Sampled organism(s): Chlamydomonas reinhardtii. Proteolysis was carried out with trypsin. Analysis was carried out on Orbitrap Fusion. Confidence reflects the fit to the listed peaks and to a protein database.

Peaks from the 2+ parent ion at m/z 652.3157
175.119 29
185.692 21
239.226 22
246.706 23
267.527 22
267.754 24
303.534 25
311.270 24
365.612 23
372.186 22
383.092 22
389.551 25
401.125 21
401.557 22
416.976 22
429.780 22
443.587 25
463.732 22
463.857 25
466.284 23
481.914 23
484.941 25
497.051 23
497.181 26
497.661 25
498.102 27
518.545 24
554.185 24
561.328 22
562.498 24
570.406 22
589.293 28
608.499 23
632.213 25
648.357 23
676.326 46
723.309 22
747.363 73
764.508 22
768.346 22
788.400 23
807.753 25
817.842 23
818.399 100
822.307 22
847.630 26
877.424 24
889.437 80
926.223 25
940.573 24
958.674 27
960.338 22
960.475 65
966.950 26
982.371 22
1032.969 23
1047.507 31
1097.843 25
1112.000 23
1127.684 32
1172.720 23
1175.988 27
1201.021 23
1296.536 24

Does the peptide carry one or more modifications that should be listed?
Nope.

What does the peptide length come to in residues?
It has 14 residues.

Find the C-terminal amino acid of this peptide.
R (arginine).

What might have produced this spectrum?
AANSAAAASEAVDR
Assignment confidence: 99%
Next best: none

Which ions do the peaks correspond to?
y1 (175.119), y5 (589.293), y6 (676.326), y7 (747.363), y8 (818.399), y9 (889.437), y10 (960.475), y11 (1047.507), y3-NH3 (372.186)

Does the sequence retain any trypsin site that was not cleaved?
Missed sites: 0.

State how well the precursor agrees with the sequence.
m/z (calc) = 652.3155; error = +0.3 ppm.